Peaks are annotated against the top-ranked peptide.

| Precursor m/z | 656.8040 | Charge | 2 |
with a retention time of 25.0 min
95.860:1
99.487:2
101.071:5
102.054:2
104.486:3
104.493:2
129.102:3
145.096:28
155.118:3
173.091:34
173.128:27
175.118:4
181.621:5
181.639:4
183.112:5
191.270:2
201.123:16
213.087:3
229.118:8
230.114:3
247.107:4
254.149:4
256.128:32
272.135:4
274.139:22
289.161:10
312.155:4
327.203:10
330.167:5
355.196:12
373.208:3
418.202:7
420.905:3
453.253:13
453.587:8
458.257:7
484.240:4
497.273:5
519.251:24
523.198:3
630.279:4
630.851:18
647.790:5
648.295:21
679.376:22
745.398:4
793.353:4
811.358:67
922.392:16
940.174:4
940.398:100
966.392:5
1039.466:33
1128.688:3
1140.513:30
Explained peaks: 175.118 is y1 | 289.161 is y2 | 418.202 is y3 | 519.251 is y4 | 648.295 is y5 | 811.358 is y6 | 940.398 is y7 | 1039.466 is y8 | 1140.513 is y9 | 173.091 is b2 | 274.139 is b3 | 373.208 is b4 | 272.135 is y2-NH3 | 630.279 is y5-H2O | 793.353 is y6-H2O | 922.392 is y7-H2O | 256.128 is b3-H2O | 355.196 is b4-H2O | 484.240 is b5-H2O | 145.096 is a2 | 173.128 is internal TV-CO | 183.112 is internal TV-H2O | 201.123 is internal TV | 229.118 is internal VE | 312.155 is internal TVE-H2O | 330.167 is internal TVE | 523.198 is internal EYET | 102.054 is immonium E
Top hit: TATVEYETENR
Posterior probability: 99%
Close rivals: none
Mods: none | Molecular formula: C54H85N15O23 | Bond coverage: 9 of 10 | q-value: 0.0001 | Neutral mass: 1311.593 Da

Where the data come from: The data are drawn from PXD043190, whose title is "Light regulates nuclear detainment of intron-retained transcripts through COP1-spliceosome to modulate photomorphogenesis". The sample was obtained from Arabidopsis thaliana. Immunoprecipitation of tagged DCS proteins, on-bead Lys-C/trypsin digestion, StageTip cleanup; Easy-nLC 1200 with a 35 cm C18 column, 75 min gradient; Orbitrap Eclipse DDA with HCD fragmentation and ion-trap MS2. Conditions of this sample: genotype: DCS3 overexpression (HA tag); treatment: immunoprecipitation bait DCS3 (HA tag). Digestion was done with trypsin. Precursors were fragmented using HCD.